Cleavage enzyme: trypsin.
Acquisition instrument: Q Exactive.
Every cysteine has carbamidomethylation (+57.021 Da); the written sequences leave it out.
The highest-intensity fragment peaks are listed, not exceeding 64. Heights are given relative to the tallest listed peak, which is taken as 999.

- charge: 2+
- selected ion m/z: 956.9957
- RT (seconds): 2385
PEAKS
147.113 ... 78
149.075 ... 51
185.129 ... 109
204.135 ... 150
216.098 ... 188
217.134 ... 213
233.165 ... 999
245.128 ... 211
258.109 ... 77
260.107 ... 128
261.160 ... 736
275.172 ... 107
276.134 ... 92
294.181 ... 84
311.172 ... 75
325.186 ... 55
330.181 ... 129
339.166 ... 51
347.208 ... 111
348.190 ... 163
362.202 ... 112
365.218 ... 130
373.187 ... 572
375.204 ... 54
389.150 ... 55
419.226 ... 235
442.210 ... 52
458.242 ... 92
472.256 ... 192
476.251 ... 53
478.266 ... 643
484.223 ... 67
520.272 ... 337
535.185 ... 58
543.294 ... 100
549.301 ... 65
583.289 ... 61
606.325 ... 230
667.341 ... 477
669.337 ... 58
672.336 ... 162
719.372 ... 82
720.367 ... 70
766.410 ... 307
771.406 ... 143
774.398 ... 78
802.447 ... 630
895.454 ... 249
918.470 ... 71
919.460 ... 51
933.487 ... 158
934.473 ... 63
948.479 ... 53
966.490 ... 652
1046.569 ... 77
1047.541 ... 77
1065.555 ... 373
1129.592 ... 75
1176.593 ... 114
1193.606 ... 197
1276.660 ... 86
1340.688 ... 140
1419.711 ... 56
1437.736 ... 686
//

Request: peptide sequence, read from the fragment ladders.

The precursor ion at m/z 956.9957 carries charge 2+, so its neutral mass is 1911.977 Da.

y series from the C-terminal end, starting value H2O + H+ (19.018):
y1 147.113: +128.095 = K
y2 204.135: +57.022 = G
y3 275.172: +71.037 = A
y4 362.202: +87.030 = S
y5 419.226: +57.024 = G
y6 520.272: +101.046 = T
y7 667.341: +147.069 = F
y8 766.410: +99.069 = V
y9 895.454: +129.044 = E
y10 966.490: +71.036 = A
y11 1065.555: +99.065 = V
y12 1193.606: +128.051 = Q
y13 1340.688: +147.082 = F
y14 1437.736: +97.048 = P
From the last y ion up to MH+: 475.25 = an unassigned stretch

For the b series, read from the N-terminus and start from a proton (1.007):
b2 261.160: +260.153 = a gap (could be F + L/I, in either order)
b3 348.190: +87.030 = S
b4 476.251: +128.061 = Q
b6 720.367: +244.116 = a gap (could be F + P, or L/I + M, in either order)

Sequence with mass gaps: <gap 260.153>SQPFQVAEVFTGSAGK.

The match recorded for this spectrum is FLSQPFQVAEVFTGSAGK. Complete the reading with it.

FL accounts for the 260.153 gap (calc. 260.152).
The peptide's calculated mass is 1911.973 Da.

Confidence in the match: near certain, 99%
Ion assignments:
147.113,y1
204.135,y2
216.098,int SQ
217.134,int PF-CO
233.165,a2
245.128,int PF
261.160,b2
275.172,y3
276.134,int FQ
330.181,b3-H2O
348.190,b3
362.202,y4
373.187,int QPF
375.204,int FQV
419.226,y5
458.242,b4-H2O
472.256,int PFQV
476.251,b4
520.272,y6
543.294,int PFQVA
667.341,y7
672.336,int PFQVAE
719.372,y14 2+
720.367,b6
766.410,y8
774.398,y15-H2O 2+
895.454,y9
948.479,prec-NH3 2+
966.490,y10
1047.541,y11-H2O
1065.555,y11
1176.593,y12-NH3
1193.606,y12
1340.688,y13
1419.711,y14-H2O
1437.736,y14
Further peaks fit a co-eluting peptide: LAMQEFMLM(ox)PVGAPSFK [z=2] - b2 185.129, y2 294.181, y4 478.266, y5 549.301, y6 606.325, y8 802.447